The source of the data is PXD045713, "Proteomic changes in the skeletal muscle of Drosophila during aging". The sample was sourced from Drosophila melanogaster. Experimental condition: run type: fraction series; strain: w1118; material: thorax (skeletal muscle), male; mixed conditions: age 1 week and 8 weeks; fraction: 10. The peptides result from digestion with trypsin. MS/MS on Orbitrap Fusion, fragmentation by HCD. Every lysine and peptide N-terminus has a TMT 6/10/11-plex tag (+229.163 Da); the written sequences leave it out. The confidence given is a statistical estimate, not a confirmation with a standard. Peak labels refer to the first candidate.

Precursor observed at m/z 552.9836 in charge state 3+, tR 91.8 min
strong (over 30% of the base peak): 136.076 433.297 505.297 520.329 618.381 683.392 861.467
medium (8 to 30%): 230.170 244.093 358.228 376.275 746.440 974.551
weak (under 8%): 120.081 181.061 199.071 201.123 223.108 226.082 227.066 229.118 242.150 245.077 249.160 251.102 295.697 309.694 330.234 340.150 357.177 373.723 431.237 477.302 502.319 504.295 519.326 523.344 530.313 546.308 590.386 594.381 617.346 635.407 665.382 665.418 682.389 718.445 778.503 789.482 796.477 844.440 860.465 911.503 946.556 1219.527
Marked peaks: {"y1 +K": 376.275, "y2 +G": 433.297, "y3 +S": 520.329, "y4 +Y": 683.392, "y5 +L": 796.477, "y6 +D": 911.503, "b1 +Q": 358.228, "b2 +F": 505.297, "b3 +L": 618.381, "b4 +Q": 746.440, "b5 +D": 861.467, "b6 +L": 974.551, "y3-H2O": 502.319, "y4-H2O": 665.382, "b5-NH3": 844.440, "a1": 330.234, "a2": 477.302, "a3": 590.386, "a4": 718.445, "a6": 946.556, "internal-DL-CO": 201.123, "internal-YS-CO": 223.108, "internal-DL": 229.118, "internal-LQ": 242.150, "internal-QD": 244.093, "internal-YS": 251.102, "internal-LQD": 357.177, "immonium F": 120.081, "immonium Y": 136.076, "cleaved tag": 230.170}
Ranking: {"QFLQDLYSGK": "99%"}
Modified residues: only the fixed ones | Molecular formula: C71[13C]8H123N15[15N]2O21 | Precursor error: +0.1 ppm | Matched intensity: 91% | Cleavages seen: 9 of 9 | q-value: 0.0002 | Protein: Endoplasmic reticulum protein 44, isoform A (ERp44, Q95TL8) | Position in protein: 353-362 | Neutral mass: 1655.929 Da | Order taken from the database: none